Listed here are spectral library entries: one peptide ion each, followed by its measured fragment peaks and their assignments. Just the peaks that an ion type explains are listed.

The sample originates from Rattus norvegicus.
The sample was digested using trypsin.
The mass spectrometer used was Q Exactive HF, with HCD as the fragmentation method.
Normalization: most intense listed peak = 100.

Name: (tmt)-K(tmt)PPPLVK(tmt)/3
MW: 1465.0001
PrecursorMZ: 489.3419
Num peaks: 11
230.17 100 tag ion
294.22 44 b_1++
342.74 19 b_2++
376.28 73 y_1
391.77 38 y_5++
440.30 30 y_6++
475.35 20 y_2
587.43 40 b_1
685.48 25 y_4
782.53 20 y_5
879.59 35 y_6
Confidence: 95%